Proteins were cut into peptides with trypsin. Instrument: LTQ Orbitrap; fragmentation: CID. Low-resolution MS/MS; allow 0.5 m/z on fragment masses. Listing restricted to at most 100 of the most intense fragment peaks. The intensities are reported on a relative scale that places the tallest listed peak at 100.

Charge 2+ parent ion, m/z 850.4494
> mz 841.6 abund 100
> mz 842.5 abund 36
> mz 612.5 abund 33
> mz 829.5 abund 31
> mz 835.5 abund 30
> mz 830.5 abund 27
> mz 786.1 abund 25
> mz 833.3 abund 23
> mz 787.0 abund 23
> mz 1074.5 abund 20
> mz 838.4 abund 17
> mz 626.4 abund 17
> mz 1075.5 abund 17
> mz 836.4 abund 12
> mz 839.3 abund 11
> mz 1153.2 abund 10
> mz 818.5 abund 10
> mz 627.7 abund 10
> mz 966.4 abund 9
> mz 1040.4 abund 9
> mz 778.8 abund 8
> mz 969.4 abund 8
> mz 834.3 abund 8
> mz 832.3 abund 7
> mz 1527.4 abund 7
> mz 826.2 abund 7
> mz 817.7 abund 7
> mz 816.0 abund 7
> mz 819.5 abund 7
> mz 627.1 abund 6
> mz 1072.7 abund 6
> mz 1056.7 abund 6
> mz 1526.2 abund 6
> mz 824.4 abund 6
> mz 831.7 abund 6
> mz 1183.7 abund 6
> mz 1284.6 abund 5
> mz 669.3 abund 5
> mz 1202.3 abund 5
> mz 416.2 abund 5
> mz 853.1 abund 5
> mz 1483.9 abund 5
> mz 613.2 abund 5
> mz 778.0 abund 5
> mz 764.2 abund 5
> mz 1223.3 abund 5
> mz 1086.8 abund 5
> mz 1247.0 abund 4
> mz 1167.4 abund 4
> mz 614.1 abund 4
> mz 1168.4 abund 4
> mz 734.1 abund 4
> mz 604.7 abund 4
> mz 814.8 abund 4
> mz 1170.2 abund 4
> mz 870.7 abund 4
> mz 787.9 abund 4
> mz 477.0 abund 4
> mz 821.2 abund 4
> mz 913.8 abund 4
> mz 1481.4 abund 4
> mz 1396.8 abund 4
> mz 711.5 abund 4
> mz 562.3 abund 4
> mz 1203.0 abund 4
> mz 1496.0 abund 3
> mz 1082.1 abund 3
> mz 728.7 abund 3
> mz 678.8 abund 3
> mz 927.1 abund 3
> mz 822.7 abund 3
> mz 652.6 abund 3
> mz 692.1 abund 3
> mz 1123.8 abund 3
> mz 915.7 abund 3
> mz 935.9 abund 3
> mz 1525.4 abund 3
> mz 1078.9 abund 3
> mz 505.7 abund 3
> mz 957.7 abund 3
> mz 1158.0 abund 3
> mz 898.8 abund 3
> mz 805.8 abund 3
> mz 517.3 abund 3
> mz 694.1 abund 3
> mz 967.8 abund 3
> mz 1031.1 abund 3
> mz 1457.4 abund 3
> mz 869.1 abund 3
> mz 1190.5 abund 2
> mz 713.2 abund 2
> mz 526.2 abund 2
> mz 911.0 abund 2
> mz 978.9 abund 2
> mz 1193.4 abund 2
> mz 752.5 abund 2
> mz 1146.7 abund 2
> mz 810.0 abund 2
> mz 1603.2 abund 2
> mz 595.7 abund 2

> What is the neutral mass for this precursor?
In daltons, 1698.884, from (m/z − 1.00728) × 2.

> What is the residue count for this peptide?
Number of residues: 14.

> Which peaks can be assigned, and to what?
y3 416.2; y5 626.4; y8 966.4; y10++ 612.5; y13++ 786.1; b9 1074.5; b11 1284.6; y7-NH3 835.5; prec-H2O++ 841.6; y7-NH3 iso1 836.4; b9 iso1 1075.5

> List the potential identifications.
EAFETRNPEPILQR - 0.90

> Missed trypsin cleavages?
Missed cleavages: 1; C-terminal to R6.

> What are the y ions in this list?
y3, y5, y8, y10 and y13.